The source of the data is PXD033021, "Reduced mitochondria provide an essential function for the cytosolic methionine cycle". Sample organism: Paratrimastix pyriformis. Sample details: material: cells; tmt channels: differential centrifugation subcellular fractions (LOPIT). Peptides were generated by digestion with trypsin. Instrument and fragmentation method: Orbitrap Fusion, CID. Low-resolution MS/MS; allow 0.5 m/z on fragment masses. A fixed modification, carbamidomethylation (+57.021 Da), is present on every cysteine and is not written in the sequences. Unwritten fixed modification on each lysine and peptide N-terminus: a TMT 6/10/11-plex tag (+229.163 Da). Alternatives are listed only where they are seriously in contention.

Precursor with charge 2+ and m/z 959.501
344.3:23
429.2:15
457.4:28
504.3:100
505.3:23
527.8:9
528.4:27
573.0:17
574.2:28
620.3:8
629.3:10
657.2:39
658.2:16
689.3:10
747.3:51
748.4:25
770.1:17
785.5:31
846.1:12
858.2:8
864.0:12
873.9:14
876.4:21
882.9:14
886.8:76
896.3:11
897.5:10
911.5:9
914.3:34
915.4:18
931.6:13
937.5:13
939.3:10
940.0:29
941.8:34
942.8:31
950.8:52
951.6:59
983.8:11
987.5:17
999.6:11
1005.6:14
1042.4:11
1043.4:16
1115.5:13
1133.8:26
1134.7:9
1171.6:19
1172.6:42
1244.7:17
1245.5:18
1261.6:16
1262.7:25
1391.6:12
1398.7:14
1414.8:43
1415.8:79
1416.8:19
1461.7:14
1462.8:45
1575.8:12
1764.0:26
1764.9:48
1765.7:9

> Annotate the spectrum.
344.3 is b1+, 429.2 is a2+, 457.4 is b2+, 504.3 is y2+, 505.3 is y2+ 13C, 528.4 is b3+, 629.3 is a4+, 657.2 is b4+, 658.2 is b4+ 13C, 747.3 is y5+, 748.4 is y5+ 13C, 785.5 is b5+, 876.4 is y6+, 886.8 is b12++, 914.3 is b6+, 915.4 is b6+ 13C, 950.8 is prec-H2O++, 987.5 is y7-NH3+, 1042.4 is b7+, 1115.5 is y8-H2O+, 1171.6 is b8+, 1244.7 is y9-NH3+, 1261.6 is y9+, 1414.8 is b11+, 1461.7 is y11+

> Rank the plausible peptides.
NIAEQEQEGADKQ (very high, 99%)

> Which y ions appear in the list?
y2, y5, y6, y9 and y11.